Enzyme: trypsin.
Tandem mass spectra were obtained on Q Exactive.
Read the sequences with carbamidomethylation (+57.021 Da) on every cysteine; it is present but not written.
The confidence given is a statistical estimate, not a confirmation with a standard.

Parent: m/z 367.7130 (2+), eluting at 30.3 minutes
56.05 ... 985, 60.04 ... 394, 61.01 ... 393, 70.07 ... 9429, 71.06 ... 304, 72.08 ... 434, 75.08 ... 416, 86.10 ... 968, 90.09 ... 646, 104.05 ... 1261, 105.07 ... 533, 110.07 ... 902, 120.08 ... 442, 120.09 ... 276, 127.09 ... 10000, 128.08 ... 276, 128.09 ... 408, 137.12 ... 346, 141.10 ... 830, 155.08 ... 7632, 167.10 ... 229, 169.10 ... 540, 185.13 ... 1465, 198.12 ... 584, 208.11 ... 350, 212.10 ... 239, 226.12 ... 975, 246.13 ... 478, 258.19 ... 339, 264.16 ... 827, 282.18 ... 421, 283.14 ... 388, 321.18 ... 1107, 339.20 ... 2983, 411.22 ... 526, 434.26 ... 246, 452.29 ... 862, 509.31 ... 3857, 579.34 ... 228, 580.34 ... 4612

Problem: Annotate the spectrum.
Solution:
imm(P)	70.07
imm(L/I)	86.10
a(2)+	127.09
a(2)+ iso1	128.09
int(PA-CO)	141.10
b(2)+	155.08
int(PA)	169.10
y(1)+	185.13
a(3)+	198.12
b(3)-H2O+	208.11
b(3)+	226.12
y(2)+	282.18
b(4)+	283.14
y(3)+	339.20
y(4)+	452.29
y(5)+	509.31
y(6)+	580.34

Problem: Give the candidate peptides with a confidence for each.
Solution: GPAGLGPR(+10.01) (confidence 99%)

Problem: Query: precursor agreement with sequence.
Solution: The m/z should be 367.7128 in theory, so the error is +0.6 ppm.

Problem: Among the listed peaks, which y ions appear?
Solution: y1, y2, y3, y4, y5 and y6.